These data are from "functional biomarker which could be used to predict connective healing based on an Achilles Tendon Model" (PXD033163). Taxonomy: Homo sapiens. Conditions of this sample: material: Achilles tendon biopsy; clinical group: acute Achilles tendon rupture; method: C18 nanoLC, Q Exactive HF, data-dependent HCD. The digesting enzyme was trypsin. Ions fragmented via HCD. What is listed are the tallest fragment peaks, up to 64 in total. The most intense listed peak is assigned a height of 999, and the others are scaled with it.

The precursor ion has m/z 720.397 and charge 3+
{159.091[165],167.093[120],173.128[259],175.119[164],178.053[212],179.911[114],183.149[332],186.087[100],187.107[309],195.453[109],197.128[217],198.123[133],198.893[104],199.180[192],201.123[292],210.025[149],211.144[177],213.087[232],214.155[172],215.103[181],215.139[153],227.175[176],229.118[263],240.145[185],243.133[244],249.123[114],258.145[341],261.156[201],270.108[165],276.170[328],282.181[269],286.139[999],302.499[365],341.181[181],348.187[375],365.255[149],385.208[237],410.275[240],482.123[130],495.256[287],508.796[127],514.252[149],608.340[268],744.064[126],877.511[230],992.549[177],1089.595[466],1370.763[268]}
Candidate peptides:
1. [Carbamidomethyl]-LDVEFKPLAPDGVLLFSGGK (0.70)
Fragment matches:
261.16 y3
348.19 y4
495.26 y5
608.34 y6
877.51 y9
992.55 y10
1089.60 y11
1370.76 y14
286.14 b2
385.21 b3
514.25 b4
187.11 y2-NH3
258.15 a2
270.11 internal-PDG
282.18 internal-PLA
410.28 internal-KPLA